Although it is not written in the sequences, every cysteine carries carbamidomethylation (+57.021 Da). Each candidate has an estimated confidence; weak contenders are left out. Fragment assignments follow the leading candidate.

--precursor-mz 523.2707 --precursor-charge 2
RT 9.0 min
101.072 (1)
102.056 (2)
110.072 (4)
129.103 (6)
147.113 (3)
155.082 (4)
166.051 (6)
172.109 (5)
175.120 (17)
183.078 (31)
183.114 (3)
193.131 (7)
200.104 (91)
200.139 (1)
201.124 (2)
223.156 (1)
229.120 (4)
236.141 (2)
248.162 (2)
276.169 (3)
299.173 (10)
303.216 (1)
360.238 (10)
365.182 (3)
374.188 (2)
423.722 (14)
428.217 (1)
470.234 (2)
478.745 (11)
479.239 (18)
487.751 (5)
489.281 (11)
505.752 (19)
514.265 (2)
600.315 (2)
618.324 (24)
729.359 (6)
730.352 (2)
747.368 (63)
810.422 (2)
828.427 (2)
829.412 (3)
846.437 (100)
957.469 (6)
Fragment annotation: y1 +R (175.120); y2 +K (303.216); y3 +G (360.238); y4 +E (489.281); y5 +E (618.324); y6 +E (747.368); y6++ (374.188); y7 +V (846.437); y7++ (423.722); y8++ +Q (487.751); b2 +AQ (200.104); b3 +V (299.173); b4 +E (428.217); y4-H2O++ (236.141); y5-H2O (600.315); y6-H2O (729.359); y6-H2O++ (365.182); y7-H2O (828.427); y7-NH3 (829.412); y8-NH3 (957.469); y8-H2O++ (478.745); y8-NH3++ (479.239); b2-NH3 (183.078); a2 (172.109); parent-H2O++ (514.265); internal-VE-CO (201.124); internal-VE (229.120); Q immonium (101.072); E immonium (102.056)
Possible identities: {"AQVEEEGKR": 0.99}
PTMs: none | Monoisotopic mass: 1044.5200 Da | Error: +6.6 ppm | Protein match: Envoplakin (EVPL, Q92817) | Taxon: Homo sapiens | Observed mass: 1044.527 Da

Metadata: The biological material was derived from Homo sapiens. The sample: material: saliva; clinical group: healthy. The digest was prepared with trypsin. Fragmentation technique: HCD.